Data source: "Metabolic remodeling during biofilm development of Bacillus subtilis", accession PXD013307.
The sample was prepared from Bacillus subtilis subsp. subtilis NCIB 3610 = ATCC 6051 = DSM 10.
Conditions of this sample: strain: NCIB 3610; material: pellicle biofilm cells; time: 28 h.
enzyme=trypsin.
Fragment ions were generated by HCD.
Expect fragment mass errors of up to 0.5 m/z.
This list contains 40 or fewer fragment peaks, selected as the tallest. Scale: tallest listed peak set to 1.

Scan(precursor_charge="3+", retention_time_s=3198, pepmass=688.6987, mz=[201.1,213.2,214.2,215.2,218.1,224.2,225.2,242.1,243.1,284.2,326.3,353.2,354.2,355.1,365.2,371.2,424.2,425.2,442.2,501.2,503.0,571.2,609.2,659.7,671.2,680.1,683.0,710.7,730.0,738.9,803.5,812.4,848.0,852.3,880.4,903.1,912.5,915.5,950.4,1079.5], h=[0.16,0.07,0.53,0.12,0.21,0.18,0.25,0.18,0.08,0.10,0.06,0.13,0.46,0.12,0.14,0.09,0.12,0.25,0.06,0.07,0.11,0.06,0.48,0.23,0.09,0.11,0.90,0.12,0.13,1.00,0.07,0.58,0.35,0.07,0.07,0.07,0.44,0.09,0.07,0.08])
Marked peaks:
201.1 y2-NH3
214.2 a2
218.1 y2
224.2 b2-H2O
225.2 b2-NH3
242.1 b2
353.2 b3-H2O
354.2 b3-NH3
355.1 b3-NH3 13C
365.2 y3
371.2 b3
424.2 b4-H2O
425.2 b4-NH3
442.2 b4
503.0 y8 2+
571.2 b5-H2O
609.2 y10 2+
659.7 y11 2+
683.0 p-H2O 3+
730.0 b13 2+
738.9 y13 2+
903.1 y16-H2O 2+
950.4 b17-H2O 2+
Likeliest peptide: QIEAFGTTPDELRQLFAK
Estimated probability: 99%
Chemical formula: C93H146N24O29 | Precursor mass error: +2.7 ppm | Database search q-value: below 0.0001 | Stretches of unproven order: Q1-I2, G6-T7, P9-D10, E11-R13, Q14-L15, A17-K18